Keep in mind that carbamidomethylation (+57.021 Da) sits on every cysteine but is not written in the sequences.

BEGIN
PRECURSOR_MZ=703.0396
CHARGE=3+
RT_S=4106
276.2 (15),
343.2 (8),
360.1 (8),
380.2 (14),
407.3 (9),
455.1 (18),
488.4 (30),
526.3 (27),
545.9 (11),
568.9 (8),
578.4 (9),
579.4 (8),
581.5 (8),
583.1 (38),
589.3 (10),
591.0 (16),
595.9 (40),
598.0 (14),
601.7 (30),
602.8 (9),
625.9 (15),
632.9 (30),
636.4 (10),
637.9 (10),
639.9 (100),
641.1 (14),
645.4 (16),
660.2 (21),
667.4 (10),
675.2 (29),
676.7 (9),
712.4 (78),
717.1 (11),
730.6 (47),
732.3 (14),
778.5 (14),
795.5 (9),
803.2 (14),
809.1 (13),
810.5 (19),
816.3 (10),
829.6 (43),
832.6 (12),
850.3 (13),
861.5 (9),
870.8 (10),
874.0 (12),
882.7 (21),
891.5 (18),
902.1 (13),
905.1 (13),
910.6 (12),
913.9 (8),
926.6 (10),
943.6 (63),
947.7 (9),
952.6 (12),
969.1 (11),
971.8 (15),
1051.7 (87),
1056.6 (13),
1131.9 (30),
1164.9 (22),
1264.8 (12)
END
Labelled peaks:
* 276.2 = y2
* 488.4 = y4
* 601.7 = y5
* 730.6 = y6
* 829.6 = y7
* 943.6 = y8
* 1056.6 = y9
* 578.4 = y10^2
* 660.2 = y11^2
* 969.1 = y17^2
* 952.6 = b9
* 1051.7 = b10
* 526.3 = b10^2
* 1164.9 = b11
* 583.1 = b11^2
* 639.9 = b12^2
* 810.5 = b15^2
* 926.6 = y8-NH3
* 850.3 = b16-H2O^2
* 602.8 = y5 isotope
What it could be:
1) GIDIHGVPYVINVT(+27.99)LPDEK (prob. 90%)
Molecular formula: C96H151N23O30
Theoretical neutral mass: 2106.0997 Da
Backbone bonds with an ion: 10 of 18
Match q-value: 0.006

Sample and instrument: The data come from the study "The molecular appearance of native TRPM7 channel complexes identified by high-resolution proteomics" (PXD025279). The digesting enzyme was trypsin. Instrument of acquisition: LTQ Orbitrap Elite. Fragment m/z values are accurate only to about 0.5.